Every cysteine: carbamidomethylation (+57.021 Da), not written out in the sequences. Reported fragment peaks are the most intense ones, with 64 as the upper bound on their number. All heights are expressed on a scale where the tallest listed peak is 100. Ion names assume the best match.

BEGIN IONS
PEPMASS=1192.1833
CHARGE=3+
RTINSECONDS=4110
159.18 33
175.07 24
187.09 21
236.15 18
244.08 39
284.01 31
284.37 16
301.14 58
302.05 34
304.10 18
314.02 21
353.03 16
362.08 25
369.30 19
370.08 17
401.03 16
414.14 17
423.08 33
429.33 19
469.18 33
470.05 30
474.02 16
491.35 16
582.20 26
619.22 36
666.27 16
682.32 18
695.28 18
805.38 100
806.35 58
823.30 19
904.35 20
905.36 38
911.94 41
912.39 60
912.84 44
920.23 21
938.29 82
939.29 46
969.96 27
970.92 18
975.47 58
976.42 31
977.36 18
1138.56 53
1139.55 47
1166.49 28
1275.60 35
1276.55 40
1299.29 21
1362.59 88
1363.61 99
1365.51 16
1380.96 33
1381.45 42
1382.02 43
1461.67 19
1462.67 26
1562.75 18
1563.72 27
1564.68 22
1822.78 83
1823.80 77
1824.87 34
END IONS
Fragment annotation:
159.18	imm(W)
175.07	y1
187.09	b2
304.10	y2
469.18	b5-H2O
582.20	b6-H2O
619.22	y4
805.38	y6
806.35	y6 isotope
904.35	y7
911.94	y15++
912.39	b9
975.47	y8
976.42	y8 isotope
1138.56	y9
1139.55	y9 isotope
1166.49	y19++
1275.60	y10
1362.59	y11
1380.96	y23++
1461.67	y12
1462.67	a14
1562.75	y13
1822.78	y15
1823.80	y15 isotope
Peptide: SVDQGLSQPTDDSCFDPYTVSHYAVGEEWER
P(correct): 99%
Modifications: only the fixed ones
Calculated monoisotopic mass: 3573.5267 Da
Error: +0.4 ppm
Share of listed intensity explained: 48%
Bonds covered: 16 of 30
Order taken from the database: S1-V2, D3-Q8, T10-D12, S13-D16, P17-Y18, G26-E27, E28-W29

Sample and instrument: Enzyme: trypsin. Fragmentation used: HCD. MS2 resolution: low (0.5 m/z tolerance).